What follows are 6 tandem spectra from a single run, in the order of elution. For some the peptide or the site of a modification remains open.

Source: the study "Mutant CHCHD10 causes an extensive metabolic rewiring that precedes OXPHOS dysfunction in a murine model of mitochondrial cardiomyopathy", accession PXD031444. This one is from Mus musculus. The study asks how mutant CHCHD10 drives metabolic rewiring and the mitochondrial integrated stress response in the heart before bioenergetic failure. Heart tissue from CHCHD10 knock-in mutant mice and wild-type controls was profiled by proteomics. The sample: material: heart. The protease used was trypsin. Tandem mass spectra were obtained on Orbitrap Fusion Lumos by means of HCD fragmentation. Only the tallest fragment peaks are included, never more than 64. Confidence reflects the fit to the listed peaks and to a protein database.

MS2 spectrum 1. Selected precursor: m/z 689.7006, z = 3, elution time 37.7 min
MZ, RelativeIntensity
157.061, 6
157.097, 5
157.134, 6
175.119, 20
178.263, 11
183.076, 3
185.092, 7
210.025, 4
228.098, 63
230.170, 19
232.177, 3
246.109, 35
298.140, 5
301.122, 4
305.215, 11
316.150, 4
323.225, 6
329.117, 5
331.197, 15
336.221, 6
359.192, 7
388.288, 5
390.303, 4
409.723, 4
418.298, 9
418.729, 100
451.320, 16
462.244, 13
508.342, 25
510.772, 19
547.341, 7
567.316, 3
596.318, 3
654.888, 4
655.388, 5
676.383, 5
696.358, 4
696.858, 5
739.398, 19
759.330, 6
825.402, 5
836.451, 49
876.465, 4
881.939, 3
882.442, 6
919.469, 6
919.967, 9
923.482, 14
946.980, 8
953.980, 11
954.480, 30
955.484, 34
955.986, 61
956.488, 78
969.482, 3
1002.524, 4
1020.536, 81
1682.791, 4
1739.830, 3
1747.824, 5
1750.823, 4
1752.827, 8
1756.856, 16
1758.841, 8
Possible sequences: {"[TMTpro]-LEEAEK[TMTpro]AAD[Dehydrated]ESER": "15%", "[TMTpro]-LEEAEK[TMTpro]AADES[Dehydrated]ER": "10%", "[TMTpro]-LEEAEK[TMTpro]AADE[Dehydrated]SER": "10%", "[TMTpro]-LEEAEK[TMTpro]AADESE[Dehydrated]R": "10%"}
Precursor neutral mass: 2066.080 Da
Fragment ions, assuming the first: y1 (175.119), y7 (759.330), y8 2+ (596.318), y10 2+ (696.358), y12 2+ (825.402), b1 (418.298), b2 (547.341), b3 (676.383), b5 (876.465), b6 2+ (654.888), a1 (390.303), cleaved tag (305.215), b6 2+ iso1 (655.388), y10 2+ iso1 (696.858)

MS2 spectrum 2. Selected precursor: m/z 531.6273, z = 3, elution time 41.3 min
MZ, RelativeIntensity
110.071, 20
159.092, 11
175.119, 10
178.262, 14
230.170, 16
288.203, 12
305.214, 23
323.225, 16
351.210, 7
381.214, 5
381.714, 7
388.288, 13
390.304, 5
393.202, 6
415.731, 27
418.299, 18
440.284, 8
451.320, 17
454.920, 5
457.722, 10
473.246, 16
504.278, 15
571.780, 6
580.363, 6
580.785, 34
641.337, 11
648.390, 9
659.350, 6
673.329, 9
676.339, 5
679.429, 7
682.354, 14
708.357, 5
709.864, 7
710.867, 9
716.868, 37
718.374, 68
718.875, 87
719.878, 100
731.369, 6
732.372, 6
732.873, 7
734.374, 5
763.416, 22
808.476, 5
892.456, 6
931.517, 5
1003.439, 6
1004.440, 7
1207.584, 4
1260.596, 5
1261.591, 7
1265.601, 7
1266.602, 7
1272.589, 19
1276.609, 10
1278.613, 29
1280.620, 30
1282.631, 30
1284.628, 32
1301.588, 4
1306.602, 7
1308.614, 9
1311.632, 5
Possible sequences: {"[TMTpro]-LTEDEVEK[TMTpro] + a sodium ion in place of a proton (+21.982 Da) (site open)": "40%"}
Precursor neutral mass: 1591.860 Da
Fragment ions: y1 (451.320), y2 (580.363), y3 (679.429), y4 2+ (415.731), y5 2+ (473.246), b1 (418.299), b3 (648.390), b4 (763.416), a1 (390.304), cleaved tag (305.214)

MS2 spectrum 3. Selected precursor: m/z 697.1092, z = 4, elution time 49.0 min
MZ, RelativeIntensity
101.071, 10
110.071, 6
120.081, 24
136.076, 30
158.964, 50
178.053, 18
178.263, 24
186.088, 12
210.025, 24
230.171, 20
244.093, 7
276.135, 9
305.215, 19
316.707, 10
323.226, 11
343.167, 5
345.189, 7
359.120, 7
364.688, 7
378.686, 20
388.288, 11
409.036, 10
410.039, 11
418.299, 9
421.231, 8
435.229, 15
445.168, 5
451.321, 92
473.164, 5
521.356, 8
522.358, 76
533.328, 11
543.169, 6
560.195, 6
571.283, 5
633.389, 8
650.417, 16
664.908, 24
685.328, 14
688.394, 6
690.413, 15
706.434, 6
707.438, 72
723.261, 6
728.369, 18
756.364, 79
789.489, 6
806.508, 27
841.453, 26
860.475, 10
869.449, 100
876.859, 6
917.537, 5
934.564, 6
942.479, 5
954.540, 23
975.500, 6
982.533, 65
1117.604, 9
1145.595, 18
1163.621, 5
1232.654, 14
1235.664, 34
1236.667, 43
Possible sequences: {"TSRPENAIIYSNNEDFQVGQAK[TMTpro]": "99%"}
Molecular formula: C114[13C]7H190N32[15N]2O41
Calculated mass: 2784.4003 Da
Precursor neutral mass: 2784.408 Da
Fragment ions: y1 (451.321), y2 (522.358), y3 (650.417), y4 (707.438), y5 (806.508), y6 (934.564), b3 (345.189), b5 (571.283), b6 (685.328), b6 2+ (343.167), b7 (756.364), b7 2+ (378.686), b8 (869.449), b8 2+ (435.229), b9 (982.533), b10 (1145.595), y3-NH3 (633.389), y4-NH3 (690.413), y6-NH3 (917.537), a7 (728.369), a8 (841.453), a9 (954.540), a10 (1117.604), int. NA (186.088), int. EN (244.093), int. FQ (276.135), int. NED (359.120), int. SNNE (445.168), int. NNED (473.164), immonium Q (101.071), immonium F (120.081), immonium Y (136.076), cleaved tag (305.215)

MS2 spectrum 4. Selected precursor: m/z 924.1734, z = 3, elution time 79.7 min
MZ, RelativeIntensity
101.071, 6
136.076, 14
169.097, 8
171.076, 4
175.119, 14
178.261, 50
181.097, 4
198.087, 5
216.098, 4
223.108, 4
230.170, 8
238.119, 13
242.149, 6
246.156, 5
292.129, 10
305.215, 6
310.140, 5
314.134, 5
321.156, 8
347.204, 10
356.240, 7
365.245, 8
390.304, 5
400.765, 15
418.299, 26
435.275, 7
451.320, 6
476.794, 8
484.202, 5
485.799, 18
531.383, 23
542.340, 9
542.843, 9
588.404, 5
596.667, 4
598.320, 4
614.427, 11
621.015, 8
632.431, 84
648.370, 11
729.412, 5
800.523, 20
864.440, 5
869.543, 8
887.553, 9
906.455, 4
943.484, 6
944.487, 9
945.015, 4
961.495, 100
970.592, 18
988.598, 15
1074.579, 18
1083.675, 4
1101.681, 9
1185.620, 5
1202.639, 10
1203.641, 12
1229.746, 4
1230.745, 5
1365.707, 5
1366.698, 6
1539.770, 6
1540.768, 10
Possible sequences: {"[TMTpro]-ILTPASTLQSSYQIPSETSITAR at M+2": "98%"}
Molecular formula: C115[13C]7H203N29[15N]2O41
Calculated mass: 2767.4928 Da
Precursor neutral mass: 2769.498 Da (M+2 peak)
Fragment ions: y1 (175.119), y2 (246.156), y3 (347.204), y6 (648.370), y8 (864.440), y9 (961.495), y10 (1074.579), y11 (1202.639), y12 (1365.707), y14 (1539.770), b1 (418.299), b2 (531.383), b3 (632.431), b5 (800.523), b6 (887.553), b7 (988.598), b8 (1101.681), b9 (1229.746), y9-H2O (943.484), y11-NH3 (1185.620), b3-H2O (614.427), b6-H2O (869.543), b7-H2O (970.592), b8-H2O (1083.675), a1 (390.304), int. PA (169.097), int. QS-H2O (198.087), int. QS (216.098), int. LQ (242.149), int. YQ (292.129), int. PSE (314.134), int. PASTLQ (598.320), immonium Q (101.071), immonium Y (136.076), cleaved tag (305.215), y9-H2O iso1 (944.487), y11 iso1 (1203.641), b9 iso1 (1230.745), y14 iso1 (1540.768)

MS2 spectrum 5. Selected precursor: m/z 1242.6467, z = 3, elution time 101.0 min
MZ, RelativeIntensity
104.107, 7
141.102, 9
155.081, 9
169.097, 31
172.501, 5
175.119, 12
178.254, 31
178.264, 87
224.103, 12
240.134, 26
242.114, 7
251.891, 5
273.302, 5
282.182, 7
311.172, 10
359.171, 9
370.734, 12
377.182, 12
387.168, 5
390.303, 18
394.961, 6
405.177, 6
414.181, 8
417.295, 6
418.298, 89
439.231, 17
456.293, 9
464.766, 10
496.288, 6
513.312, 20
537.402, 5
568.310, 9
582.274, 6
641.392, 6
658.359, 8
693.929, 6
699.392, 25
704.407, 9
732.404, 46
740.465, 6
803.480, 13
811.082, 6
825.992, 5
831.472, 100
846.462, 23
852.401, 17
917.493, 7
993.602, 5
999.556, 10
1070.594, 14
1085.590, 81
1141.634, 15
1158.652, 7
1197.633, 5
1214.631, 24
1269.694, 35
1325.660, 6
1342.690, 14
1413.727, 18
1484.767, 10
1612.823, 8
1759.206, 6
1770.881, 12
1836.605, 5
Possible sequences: {"[TMTpro]-LPGC[Carbamidomethyl]VPAAAQPGSYPALSAQAAQEPAAFWGPLAR at M+1": "99%"}
Molecular formula: C163[13C]7H259N43[15N]2O47S
Calculated mass: 3723.9156 Da
Precursor neutral mass: 3724.918 Da (M+1 peak)
Fragment ions: y1 (175.119), y4 (456.293), y5 (513.312), y6 (699.392), y7 (846.462), y8 (917.493), y10 (1085.590), y11 (1214.631), y12 (1342.690), y13 (1413.727), y14 (1484.767), y15 (1612.823), y17 (1770.881), b1 (418.298), b4 (732.404), b5 (831.472), b7 (999.556), b8 (1070.594), b9 (1141.634), b10 (1269.694), y5-NH3 (496.288), y12-NH3 (1325.660), a1 (390.303), a4 (704.407), a5 (803.480), int. PA-CO (141.102), int. PG (155.081), int. PA (169.097), int. PGS-H2O (224.103), int. PAA (240.134), int. PGS (242.114), int. PAL (282.182), int. PAAA (311.172), int. PGSY (405.177), int. PGC[Carbamidomethyl]V (414.181), int. PAAAQ (439.231), int. PALSAQ (568.310), int. PGC[Carbamidomethyl]VPA (582.274)

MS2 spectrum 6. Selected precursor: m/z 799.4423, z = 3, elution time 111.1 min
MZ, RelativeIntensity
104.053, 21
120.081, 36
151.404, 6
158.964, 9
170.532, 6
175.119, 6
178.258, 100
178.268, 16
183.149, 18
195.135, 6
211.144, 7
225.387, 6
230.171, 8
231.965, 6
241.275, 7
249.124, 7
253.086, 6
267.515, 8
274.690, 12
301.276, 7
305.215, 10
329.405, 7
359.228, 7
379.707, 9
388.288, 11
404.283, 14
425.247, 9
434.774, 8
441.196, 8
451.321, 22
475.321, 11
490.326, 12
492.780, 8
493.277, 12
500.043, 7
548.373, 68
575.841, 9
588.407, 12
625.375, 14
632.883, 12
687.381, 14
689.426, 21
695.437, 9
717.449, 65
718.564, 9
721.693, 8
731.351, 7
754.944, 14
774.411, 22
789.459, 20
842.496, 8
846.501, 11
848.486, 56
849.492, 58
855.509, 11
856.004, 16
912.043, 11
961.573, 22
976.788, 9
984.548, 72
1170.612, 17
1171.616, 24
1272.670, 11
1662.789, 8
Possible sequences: {"[TMTpro]-VALEM[Oxidation]LFTGEPISAQEALR at M+1": "90%"}
Molecular formula: C100[13C]7H176N24[15N]2O33S
Calculated mass: 2394.2789 Da
Precursor neutral mass: 2395.305 Da (M+1 peak)
Fragment ions: y1 (175.119), y6 (687.381), y7 (774.411), y9 (984.548), y9 2+ (492.780), y11 (1170.612), b1 (404.283), b2 (475.321), b3 (588.407), b4 (717.449), immonium M (104.053), immonium F (120.081), cleaved tag (305.215), y9 2+ iso1 (493.277), y11 iso1 (1171.616)